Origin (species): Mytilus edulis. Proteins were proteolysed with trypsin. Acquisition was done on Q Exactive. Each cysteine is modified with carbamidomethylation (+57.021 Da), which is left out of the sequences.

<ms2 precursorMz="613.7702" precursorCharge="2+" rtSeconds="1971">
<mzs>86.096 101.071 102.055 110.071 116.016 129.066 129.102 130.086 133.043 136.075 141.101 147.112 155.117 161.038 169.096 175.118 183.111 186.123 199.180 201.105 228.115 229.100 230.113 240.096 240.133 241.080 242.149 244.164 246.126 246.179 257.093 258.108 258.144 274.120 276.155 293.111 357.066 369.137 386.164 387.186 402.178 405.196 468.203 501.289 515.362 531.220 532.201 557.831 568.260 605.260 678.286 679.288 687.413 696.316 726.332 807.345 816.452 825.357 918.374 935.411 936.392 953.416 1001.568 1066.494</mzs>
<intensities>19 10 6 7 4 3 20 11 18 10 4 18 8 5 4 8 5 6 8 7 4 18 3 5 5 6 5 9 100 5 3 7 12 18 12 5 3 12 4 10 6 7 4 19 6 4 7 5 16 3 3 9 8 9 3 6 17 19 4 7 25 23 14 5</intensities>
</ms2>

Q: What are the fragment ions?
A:
147.112: y1 +K
276.155: y2 +E
405.196: y3 +E
568.260: y4 +Y
696.316: y5 +Q
825.357: y6 +E
953.416: y7 +Q
1066.494: y8 +L
274.120: b2 +CL
402.178: b3 +Q
531.220: b4 +E
129.102: y1-H2O
130.086: y1-NH3
258.144: y2-H2O
387.186: y3-H2O
679.288: y5-NH3
807.345: y6-H2O
935.411: y7-H2O
936.392: y7-NH3
468.203: y7-H2O^2
133.043: a1
246.126: a2
605.260: precursor-NH3^2
230.113: internal-QE-CO
240.096: internal-QE-H2O
242.149: internal-LQ
258.108: internal-QE
293.111: internal-YE
386.164: internal-QEQ
86.096: imm L/I
101.071: imm Q
102.055: imm E
136.075: imm Y

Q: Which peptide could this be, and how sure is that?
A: CLQEQYEEK (99%)

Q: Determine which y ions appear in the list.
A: y1, y2, y3, y4, y5, y6, y7 and y8.

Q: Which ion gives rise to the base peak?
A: m/z: 246.126 | Ion: a2 | Description: the first 2 residues (CL), charge 1+, minus CO

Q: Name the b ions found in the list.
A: b2, b3 and b4.